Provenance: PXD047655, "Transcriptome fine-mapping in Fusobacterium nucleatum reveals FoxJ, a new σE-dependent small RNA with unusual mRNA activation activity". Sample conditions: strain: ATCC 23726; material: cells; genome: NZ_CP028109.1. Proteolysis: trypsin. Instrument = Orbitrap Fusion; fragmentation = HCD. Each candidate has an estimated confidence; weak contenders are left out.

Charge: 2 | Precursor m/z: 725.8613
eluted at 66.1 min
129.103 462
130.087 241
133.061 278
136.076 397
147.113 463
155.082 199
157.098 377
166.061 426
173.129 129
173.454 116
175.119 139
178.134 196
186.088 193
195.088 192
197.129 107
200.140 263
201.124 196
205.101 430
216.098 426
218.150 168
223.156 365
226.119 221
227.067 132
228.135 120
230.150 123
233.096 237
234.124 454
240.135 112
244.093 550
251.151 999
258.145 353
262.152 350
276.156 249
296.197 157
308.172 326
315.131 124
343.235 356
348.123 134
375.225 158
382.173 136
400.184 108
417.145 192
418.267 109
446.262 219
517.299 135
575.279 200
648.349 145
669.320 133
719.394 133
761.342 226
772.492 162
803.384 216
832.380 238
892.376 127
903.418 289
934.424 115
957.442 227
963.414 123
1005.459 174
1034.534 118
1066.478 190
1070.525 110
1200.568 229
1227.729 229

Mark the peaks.
y1 +K at 147.113; y2 +E at 276.156; y3 +V at 375.225; y4 +A at 446.262; y5 +A at 517.299; y11 at 1200.568; y12++ +H at 669.320; b2 +LH at 251.151; b3 +G at 308.172; b7 at 803.384; b8 +M at 934.424; b9 +A at 1005.459; y1-H2O at 129.103; y1-NH3 at 130.087; y2-H2O at 258.145; a2 at 223.156; imm Y at 136.076

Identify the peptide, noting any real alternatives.
LHGAFYNMAAVEK
Match confidence: very high, 99%
Likely co-fragmented peptide: TMDSIPGASSPASSITVTKPVK (3+), giving b2 at 233.096; y3 at 343.235; b3 at 348.123; y7 at 772.492; y12 at 1227.729